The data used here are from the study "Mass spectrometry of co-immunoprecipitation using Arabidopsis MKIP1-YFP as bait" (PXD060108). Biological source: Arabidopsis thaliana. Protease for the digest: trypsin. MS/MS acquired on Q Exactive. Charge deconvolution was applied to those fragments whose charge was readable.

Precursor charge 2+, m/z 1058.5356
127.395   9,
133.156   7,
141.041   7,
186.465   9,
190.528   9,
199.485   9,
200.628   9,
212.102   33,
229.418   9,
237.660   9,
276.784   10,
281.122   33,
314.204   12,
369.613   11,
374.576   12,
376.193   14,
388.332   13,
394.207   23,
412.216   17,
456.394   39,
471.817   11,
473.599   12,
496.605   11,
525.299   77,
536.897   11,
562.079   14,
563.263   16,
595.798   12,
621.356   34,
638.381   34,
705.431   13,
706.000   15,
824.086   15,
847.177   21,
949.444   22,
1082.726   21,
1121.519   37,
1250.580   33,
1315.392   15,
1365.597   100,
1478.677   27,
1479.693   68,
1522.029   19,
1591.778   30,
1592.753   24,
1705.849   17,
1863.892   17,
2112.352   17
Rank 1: NPSILLLDEATSALDAESEK
Probability: 0.90
Alternative assignments: nothing close
Monoisotopic mass: 2115.0583 Da; Matched intensity: 51%; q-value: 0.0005; Observed mass: 2115.057 Da
Fragment ions: 212.102 (b2); 281.122 (b3-H2O); 314.204 (int(SIL)); 394.207 (b4-H2O); 412.216 (b4); 525.299 (b5); 563.263 (y5); 621.356 (b6-NH3); 638.381 (b6); 949.444 (y9); 1121.519 (y11); 1250.580 (y12); 1365.597 (y13); 1478.677 (y14); 1591.778 (y15)